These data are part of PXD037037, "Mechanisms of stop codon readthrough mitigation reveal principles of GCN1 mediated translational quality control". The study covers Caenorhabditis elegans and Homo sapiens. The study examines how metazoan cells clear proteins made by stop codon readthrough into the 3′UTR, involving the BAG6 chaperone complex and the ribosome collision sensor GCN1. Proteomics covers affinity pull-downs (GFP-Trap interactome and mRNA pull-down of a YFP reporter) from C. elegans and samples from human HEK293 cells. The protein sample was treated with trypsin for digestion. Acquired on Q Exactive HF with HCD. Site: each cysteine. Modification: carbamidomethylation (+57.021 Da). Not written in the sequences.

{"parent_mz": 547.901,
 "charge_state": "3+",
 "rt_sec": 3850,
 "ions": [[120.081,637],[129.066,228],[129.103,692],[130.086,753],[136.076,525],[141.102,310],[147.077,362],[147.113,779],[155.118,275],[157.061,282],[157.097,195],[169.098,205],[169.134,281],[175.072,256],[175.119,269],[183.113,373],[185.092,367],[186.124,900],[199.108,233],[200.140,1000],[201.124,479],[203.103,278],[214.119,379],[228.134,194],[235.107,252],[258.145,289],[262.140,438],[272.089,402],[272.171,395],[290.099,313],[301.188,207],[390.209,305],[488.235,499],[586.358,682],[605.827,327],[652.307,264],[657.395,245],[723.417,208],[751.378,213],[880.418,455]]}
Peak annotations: 120.081 (F immonium); 129.103 (y1-H2O); 130.086 (y1-NH3); 136.076 (Y immonium); 147.113 (y1); 200.140 (a2); 228.134 (b2); 258.145 (y2-H2O)
Putative IDs:
* NINDEDYAHFM[Oxidation]EK [60%]
Neutral mass: 1640.681 Da